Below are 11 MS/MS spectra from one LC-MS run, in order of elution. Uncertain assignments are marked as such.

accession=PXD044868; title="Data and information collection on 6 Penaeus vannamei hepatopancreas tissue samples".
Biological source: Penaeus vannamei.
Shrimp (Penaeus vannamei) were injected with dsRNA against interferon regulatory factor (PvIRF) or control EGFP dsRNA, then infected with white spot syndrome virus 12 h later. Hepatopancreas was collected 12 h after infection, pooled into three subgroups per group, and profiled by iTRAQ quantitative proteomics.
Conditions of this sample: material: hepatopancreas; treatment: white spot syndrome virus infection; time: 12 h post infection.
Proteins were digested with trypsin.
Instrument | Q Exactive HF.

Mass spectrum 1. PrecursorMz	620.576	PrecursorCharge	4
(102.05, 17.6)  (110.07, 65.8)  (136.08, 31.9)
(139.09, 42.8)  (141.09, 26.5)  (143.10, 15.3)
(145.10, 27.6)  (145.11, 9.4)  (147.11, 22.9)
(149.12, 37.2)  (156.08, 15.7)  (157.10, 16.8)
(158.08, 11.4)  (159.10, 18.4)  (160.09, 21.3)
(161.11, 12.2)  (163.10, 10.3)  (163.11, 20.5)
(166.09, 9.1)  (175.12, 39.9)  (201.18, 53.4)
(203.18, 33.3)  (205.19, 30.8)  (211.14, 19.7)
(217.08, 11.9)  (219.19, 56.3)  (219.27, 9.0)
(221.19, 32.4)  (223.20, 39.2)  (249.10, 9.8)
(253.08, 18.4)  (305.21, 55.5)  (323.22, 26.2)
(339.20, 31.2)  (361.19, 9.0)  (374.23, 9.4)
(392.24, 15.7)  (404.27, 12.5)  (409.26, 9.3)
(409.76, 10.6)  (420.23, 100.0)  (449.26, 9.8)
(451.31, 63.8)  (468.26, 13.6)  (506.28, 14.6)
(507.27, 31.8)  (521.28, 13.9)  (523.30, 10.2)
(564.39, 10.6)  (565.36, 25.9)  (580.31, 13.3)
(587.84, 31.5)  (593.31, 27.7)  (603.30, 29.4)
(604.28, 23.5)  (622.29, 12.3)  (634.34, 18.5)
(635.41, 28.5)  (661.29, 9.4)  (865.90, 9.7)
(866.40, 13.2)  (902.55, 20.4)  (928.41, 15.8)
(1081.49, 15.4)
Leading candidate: (itraq8)-SGGQSEEEASVHLDAINK(itraq8) (prob. 85%)
Marked peaks: 110.07: immonium H, 451.31: y1, 305.21: tag ion, 565.36: y2, 634.34: b4, 102.05: immonium E, 392.24: b1, 506.28: b3, 866.40: b14²⁺ iso1, 449.26: b2, 865.90: b14²⁺

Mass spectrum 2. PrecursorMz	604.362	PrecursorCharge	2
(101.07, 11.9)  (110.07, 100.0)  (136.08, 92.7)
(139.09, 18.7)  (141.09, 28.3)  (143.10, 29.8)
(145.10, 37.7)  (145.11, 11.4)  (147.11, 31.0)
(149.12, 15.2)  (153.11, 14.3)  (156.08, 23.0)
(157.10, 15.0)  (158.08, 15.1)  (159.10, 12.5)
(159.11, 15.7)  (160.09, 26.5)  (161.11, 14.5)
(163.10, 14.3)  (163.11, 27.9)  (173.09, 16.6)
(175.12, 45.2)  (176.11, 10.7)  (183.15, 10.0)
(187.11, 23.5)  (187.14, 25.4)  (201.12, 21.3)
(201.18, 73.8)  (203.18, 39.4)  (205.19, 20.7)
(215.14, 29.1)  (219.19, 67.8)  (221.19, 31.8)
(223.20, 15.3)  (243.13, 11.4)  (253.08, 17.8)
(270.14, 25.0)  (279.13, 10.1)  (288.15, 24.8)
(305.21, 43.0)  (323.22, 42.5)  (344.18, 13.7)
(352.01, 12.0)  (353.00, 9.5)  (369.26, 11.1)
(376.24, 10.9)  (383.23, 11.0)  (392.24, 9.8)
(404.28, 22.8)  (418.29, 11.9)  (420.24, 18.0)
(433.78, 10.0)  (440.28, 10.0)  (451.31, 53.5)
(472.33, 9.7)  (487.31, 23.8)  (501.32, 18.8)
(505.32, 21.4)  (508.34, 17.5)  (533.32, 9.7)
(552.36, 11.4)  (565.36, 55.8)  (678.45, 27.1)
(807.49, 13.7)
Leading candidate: SVTLELGGK(itraq8) (prob. 99%)
Marked peaks: 565.36: y3, 451.31: y1, 678.45: y4, 270.14: b3-H2O, 288.15: b3, 187.11: b2, 508.34: y2, 159.11: a2, 807.49: y5, 383.23: b4-H2O

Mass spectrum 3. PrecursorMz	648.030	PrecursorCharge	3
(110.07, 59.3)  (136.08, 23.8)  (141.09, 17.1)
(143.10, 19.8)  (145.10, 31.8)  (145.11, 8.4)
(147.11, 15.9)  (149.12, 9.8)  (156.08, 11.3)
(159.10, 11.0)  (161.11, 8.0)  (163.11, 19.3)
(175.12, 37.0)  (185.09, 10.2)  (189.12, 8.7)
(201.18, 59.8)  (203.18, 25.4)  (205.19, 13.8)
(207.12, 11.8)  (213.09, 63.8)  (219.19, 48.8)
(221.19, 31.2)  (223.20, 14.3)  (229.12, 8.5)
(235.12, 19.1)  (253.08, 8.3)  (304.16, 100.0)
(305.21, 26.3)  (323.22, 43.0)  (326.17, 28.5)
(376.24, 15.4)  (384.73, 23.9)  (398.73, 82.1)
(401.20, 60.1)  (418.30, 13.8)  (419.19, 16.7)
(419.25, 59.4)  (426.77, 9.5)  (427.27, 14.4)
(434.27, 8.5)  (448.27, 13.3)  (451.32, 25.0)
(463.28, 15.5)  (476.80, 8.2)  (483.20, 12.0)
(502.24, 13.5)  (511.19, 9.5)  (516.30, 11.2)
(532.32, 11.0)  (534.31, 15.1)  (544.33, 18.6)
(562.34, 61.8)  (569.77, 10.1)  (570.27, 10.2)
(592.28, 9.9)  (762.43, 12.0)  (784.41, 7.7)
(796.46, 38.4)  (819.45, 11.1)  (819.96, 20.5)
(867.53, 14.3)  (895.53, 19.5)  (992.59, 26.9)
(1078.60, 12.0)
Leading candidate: (itraq8)-NPFTDK(itraq8)LVN(deam)ER (prob. 99%)
Marked peaks: 304.16: y2, 419.25: b1, 175.12: y1, 305.21: tag ion, 819.96: b9²⁺, 419.19: y3, 762.43: y10²⁺, 516.30: b2, 532.32: y6²⁺

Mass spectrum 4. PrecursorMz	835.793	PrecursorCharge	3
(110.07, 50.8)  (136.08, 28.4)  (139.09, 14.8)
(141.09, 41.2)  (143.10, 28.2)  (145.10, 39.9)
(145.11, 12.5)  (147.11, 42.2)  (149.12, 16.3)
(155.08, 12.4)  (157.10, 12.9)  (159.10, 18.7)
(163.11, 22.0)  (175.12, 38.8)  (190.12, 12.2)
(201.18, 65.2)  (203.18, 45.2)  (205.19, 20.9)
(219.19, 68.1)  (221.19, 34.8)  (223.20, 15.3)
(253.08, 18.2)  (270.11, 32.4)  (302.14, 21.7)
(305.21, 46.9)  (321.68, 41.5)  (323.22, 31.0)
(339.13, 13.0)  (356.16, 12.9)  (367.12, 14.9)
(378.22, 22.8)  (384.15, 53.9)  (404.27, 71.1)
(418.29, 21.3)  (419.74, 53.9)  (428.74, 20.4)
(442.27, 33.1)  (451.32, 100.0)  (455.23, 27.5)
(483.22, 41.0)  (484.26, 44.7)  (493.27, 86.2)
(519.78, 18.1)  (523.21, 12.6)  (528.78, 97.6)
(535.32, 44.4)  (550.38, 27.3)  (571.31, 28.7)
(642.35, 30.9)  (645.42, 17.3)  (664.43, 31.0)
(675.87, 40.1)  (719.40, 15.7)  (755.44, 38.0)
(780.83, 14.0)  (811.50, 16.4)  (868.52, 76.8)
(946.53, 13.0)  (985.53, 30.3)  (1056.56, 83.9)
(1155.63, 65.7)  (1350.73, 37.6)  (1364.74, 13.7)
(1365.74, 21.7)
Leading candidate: (itraq8)-HEALTEAVPGDNVGFNVK(itraq8) (prob. 99%)
Marked peaks: 451.32: y1, 528.78: b7²⁺, 493.27: b6²⁺, 1056.56: b7, 868.52: y5, 1155.63: b8, 384.15: PGDN internal, 419.74: b5-H2O²⁺, 110.07: immonium H, 484.26: b6-H2O²⁺, 321.68: b3²⁺, 483.22: PGDNV internal, 675.87: y10²⁺, 755.44: b4, 1350.73: y10, 442.27: b1, 270.11: PGD internal, 664.43: y3, 642.35: b3, 985.53: b6, 571.31: b2, 550.38: y2, 378.22: b4²⁺, 302.14: TEA internal, 428.74: b5²⁺, 519.78: b7-H2O²⁺, 811.50: y4, 157.10: VG internal, 155.08: PG internal

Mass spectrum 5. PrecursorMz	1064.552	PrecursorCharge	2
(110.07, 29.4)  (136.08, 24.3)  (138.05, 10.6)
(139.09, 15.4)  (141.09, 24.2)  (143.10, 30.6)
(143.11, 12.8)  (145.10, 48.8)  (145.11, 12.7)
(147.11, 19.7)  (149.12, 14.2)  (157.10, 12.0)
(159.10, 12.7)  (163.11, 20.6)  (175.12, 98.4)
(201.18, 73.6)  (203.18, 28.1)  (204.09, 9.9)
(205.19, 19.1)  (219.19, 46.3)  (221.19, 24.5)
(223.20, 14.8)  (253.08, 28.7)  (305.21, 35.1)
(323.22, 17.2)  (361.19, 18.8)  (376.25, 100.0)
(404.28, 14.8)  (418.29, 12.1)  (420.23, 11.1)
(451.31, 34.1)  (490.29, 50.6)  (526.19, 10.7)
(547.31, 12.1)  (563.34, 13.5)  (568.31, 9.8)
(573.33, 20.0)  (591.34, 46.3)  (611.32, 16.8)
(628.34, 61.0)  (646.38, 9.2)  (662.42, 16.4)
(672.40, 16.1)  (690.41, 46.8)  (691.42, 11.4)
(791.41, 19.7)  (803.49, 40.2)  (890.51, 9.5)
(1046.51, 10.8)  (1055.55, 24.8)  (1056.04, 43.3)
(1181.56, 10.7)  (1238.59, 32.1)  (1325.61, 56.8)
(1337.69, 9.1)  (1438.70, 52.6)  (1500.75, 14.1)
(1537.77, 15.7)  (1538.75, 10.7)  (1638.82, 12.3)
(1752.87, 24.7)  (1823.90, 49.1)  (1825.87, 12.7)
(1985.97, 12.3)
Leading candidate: (itraq8)-ANTVLSGGTTMYPGIADR (prob. 99%)
Marked peaks: 376.25: b1, 175.12: y1, 628.34: y6, 1325.61: y13, 1438.70: y14, 490.29: b2, 690.41: b4, 591.34: b3, 1056.04: precursor-NH3²⁺, 803.49: b5, 1238.59: y12, 1055.55: precursor-H2O²⁺, 1752.87: y17, 136.08: immonium Y, 573.33: b3-H2O, 791.41: y7, 361.19: y3, 611.32: y6-NH3, 662.42: a4, 672.40: b4-H2O, 1537.77: y15, 1500.75: b12, 563.34: a3, 1638.82: y16, 1181.56: y11, 890.51: b6, 1337.69: b11

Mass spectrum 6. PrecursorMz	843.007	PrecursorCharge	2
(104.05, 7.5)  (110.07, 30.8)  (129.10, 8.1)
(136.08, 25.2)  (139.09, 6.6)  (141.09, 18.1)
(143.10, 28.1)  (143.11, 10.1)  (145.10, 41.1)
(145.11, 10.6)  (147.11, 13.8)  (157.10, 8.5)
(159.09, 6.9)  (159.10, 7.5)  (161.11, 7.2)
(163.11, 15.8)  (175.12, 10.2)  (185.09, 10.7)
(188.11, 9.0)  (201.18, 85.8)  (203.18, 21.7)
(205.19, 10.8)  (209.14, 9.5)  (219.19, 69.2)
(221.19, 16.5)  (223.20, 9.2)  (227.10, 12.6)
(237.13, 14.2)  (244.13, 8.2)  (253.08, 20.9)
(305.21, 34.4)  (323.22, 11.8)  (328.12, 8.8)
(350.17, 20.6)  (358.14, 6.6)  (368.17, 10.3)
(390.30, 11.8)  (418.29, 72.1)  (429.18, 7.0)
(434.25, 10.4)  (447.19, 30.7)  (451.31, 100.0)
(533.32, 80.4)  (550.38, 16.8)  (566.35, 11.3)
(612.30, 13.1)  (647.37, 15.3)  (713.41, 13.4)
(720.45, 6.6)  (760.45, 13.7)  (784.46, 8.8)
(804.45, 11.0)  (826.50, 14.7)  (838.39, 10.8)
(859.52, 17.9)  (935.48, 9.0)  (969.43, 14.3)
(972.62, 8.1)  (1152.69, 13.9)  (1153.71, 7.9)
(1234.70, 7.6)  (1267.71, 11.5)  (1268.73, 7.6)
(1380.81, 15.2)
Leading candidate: (itraq8)-LN(deam)NLVLFDK(itraq8) (prob. 99%)
Marked peaks: 451.31: y1, 533.32: b2, 418.29: b1, 859.52: b5, 647.37: b3, 826.50: y4, 1152.69: y7, 760.45: b4, 713.41: y3, 390.30: a1, 1267.71: y8, 566.35: y2, 972.62: b6, 1234.70: b8

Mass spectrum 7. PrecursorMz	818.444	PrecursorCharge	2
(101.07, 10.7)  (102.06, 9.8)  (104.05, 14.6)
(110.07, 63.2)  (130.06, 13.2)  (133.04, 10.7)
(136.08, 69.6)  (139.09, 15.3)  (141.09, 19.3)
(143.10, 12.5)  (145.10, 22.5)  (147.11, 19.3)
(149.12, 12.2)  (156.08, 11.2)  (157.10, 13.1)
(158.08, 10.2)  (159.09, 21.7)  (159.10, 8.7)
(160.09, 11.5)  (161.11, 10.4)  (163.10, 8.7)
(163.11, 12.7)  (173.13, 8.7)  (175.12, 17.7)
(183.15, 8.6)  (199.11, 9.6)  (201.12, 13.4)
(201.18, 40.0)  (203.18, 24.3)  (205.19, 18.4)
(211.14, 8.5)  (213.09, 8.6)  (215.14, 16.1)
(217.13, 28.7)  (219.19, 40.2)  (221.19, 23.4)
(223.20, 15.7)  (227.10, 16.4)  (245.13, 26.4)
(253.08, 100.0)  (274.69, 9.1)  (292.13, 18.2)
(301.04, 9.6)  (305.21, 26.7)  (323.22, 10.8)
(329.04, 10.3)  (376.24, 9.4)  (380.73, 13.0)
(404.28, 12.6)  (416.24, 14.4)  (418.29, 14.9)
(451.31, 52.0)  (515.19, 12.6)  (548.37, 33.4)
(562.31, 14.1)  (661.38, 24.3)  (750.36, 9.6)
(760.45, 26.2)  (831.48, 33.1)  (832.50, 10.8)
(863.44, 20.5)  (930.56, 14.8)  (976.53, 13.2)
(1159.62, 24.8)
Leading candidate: (itraq8)-GAEVVAVNDPFIT (prob. 75%)
Marked peaks: 831.48: b6, 760.45: b5, 1159.62: b9, 661.38: b4, 215.14: y2-H2O, 930.56: b7, 562.31: b3, 102.06: y1-H2O

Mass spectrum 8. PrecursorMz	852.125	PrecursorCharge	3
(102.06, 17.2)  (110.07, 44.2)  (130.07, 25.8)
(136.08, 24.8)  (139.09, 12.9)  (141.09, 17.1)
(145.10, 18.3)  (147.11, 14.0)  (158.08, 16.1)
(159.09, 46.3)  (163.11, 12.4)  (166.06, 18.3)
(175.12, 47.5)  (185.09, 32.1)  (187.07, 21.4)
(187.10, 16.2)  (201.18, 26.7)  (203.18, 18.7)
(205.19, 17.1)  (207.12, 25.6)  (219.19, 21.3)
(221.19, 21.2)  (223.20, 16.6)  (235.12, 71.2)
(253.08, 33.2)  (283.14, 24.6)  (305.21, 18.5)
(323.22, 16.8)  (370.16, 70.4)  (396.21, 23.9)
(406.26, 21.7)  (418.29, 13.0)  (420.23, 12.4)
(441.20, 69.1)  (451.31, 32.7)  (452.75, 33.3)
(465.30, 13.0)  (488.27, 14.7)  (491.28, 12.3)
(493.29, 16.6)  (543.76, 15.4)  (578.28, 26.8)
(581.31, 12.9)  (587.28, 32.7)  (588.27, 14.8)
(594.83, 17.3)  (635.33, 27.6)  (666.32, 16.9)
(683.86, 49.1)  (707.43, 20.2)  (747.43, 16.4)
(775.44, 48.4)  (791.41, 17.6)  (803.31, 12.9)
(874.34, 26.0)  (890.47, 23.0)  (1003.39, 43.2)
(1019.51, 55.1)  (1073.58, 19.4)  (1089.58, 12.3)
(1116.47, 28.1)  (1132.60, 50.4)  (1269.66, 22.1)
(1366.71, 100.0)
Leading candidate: (itraq8)-TSP(ox)GQLANVPHIEDTLWSIR (prob. 70%)
Marked peaks: 1366.71: y11, 1019.51: y8, 1132.60: y9, 683.86: y11²⁺, 775.44: y6, 175.12: y1, 159.09: immonium W, 110.07: immonium H, 635.33: y10²⁺, 890.47: y7, 1269.66: y10, 406.26: b1, 791.41: b5, 102.06: immonium E, 493.29: b2, 465.30: a2, 1089.58: b8

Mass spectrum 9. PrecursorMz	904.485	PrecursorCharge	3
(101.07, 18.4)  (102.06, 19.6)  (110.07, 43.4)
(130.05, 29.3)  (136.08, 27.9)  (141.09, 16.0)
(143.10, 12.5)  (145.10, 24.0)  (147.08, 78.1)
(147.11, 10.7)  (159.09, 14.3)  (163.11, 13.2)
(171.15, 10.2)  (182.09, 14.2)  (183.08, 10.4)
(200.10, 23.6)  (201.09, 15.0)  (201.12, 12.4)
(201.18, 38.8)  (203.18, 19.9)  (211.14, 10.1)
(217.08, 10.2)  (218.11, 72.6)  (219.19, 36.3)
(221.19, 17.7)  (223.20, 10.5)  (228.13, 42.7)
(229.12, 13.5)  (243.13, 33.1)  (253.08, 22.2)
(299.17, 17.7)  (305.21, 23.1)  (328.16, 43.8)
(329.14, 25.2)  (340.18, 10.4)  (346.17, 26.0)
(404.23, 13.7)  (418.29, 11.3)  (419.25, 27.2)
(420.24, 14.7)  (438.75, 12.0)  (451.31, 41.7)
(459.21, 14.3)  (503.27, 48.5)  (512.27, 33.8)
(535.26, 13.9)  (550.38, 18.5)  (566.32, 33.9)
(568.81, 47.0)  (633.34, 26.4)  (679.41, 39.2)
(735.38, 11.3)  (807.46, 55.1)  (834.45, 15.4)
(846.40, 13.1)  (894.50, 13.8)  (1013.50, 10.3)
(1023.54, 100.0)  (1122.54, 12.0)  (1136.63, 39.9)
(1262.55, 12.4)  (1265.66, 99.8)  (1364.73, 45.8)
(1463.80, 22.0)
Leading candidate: (itraq8)-DDSIVC(pam)NIGHFDIEIDVK(itraq8) (prob. 40%)
Marked peaks: 110.07: immonium H, 451.31: y1, 102.06: immonium E, 550.38: y2, 834.45: b5, 420.24: b1, 535.26: b2, 846.40: b12²⁺, 1122.54: b7, 735.38: b4

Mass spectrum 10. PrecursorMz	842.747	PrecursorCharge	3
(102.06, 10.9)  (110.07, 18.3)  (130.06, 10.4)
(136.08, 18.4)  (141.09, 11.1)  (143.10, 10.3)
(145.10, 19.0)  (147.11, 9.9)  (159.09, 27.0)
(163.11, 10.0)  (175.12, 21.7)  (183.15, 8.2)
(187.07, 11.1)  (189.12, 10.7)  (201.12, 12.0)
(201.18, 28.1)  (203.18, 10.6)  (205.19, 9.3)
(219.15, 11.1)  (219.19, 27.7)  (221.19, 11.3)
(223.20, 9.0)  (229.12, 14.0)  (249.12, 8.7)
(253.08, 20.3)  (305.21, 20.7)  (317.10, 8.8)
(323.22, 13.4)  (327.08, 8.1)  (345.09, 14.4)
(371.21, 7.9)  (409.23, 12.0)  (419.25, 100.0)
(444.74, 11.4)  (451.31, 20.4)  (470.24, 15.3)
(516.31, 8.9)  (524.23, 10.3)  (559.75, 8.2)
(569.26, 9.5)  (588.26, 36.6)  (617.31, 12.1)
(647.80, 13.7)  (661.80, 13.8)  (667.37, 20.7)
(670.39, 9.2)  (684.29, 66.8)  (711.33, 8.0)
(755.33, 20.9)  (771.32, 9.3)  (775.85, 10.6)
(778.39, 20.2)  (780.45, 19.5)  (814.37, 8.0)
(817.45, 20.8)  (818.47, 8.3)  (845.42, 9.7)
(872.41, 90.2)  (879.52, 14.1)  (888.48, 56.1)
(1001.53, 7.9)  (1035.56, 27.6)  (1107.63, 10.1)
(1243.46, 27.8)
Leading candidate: (itraq8)-NPPGFAFVEFEDPRDAEDAV (prob. 90%)
Marked peaks: 419.25: b1, 872.41: y8, 684.29: PRDAED internal, 888.48: b6, 1035.56: b7, 817.45: b5, 470.24: PPGFA internal, 617.31: PPGFAF internal, 102.06: immonium E, 189.12: y2, 569.26: PRDAE internal, 670.39: b4, 516.31: b2

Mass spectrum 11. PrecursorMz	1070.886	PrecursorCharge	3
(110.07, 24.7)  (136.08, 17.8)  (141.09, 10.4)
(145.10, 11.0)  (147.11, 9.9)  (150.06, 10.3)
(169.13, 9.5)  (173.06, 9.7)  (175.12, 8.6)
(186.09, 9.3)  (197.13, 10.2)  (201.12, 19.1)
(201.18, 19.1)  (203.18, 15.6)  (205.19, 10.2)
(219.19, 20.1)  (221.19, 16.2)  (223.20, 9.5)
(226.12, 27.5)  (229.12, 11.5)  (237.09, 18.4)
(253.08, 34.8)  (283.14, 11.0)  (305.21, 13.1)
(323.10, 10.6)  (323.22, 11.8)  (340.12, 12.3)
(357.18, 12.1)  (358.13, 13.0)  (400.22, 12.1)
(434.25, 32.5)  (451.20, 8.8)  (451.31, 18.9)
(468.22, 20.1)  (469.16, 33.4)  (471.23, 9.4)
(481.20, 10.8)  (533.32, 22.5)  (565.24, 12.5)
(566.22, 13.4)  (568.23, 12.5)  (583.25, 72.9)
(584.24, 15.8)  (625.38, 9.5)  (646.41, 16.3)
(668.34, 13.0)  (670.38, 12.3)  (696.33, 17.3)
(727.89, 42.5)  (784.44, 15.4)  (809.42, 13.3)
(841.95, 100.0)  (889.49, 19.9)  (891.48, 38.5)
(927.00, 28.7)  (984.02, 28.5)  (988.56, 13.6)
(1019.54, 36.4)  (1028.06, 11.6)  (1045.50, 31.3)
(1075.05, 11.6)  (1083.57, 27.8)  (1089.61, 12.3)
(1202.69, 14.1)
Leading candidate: (itraq8)-EVIQDVTLHDLDVANAQPQGGQDILSM (prob. 99%)
Marked peaks: 841.95: b12²⁺, 583.25: PQGGQD internal, 727.89: b10²⁺, 891.48: b13²⁺, 1019.54: b16²⁺, 434.25: b1, 1045.50: y10, 927.00: b14²⁺, 984.02: b15²⁺, 1083.57: b17²⁺, 226.12: QP internal, 110.07: immonium H, 533.32: b2, 468.22: PQGGQ internal, 889.49: b5, 201.12: VT internal, 237.09: y2, 646.41: b3, 784.44: b11²⁺, 1202.69: b8, 988.56: b6, 358.13: GGQD internal, 1089.61: b7, 670.38: b9²⁺, 1075.05: b17-NH3²⁺, 229.12: DL internal, 283.14: PQG internal, 481.20: HDLD internal, 150.06: y1, 186.09: AN internal